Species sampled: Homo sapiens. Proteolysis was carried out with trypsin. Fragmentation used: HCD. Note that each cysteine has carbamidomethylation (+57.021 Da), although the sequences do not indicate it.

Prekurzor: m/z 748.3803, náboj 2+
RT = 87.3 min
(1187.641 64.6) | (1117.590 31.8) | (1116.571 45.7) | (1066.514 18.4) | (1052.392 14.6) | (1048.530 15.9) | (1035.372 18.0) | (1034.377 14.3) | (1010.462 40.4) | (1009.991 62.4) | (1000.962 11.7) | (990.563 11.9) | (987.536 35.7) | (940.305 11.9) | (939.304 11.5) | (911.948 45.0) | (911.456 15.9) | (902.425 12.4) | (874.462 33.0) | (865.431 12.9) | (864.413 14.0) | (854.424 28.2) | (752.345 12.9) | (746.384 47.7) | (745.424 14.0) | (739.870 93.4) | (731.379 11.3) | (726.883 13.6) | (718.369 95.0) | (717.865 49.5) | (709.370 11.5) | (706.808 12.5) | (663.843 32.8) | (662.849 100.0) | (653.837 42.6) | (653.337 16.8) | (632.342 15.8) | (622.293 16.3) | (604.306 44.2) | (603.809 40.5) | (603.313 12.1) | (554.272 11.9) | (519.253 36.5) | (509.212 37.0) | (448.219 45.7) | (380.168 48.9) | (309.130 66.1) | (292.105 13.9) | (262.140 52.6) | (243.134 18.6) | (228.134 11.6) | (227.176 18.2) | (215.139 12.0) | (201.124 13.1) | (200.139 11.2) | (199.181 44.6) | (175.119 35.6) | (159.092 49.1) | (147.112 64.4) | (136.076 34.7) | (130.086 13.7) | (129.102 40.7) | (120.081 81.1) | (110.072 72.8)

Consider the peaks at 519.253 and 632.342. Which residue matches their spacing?
The peaks are 113.089 apart, matching leucine or isoleucine (L/I) with residue mass 113.084.

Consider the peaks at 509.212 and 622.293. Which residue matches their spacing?
Between the peaks lies a gap of 113.081, matching leucine or isoleucine (L/I), for which the residue mass is 113.084.

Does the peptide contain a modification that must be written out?
Yes (carbamylation on the N-terminus).

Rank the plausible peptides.
[+43.0058]-QHAEIEILAWDK
Certainty: 0.99

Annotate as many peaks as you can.
| m/z | ion |
|---|---|
| 110.072 | imm H |
| 129.102 | y1-H2O |
| 130.086 | y1-NH3 |
| 147.112 | y1 |
| 159.092 | imm W |
| 199.181 | internal-IL-CO |
| 215.139 | internal-EI-CO |
| 227.176 | internal-IL |
| 243.134 | internal-EI |
| 262.140 | y2 |
| 292.105 | b2-NH3 |
| 309.130 | b2 |
| 380.168 | b3 |
| 448.219 | y3 |
| 509.212 | b4 |
| 519.253 | y4 |
| 622.293 | b5 |
| 632.342 | y5 |
| 653.837 | y11-H2O^2 |
| 662.849 | y11^2 |
| 739.870 | precursor-NH3^2 |
| 745.424 | y6 |
| 864.413 | b7 |
| 874.462 | y7 |
| 987.536 | y8 |
| 1048.530 | b9 |
| 1187.641 | y10 |

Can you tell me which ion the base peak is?
m/z: 662.849 | Ion: y11^2 | Description: the last 11 residues (HAEIEILAWDK), charge 2+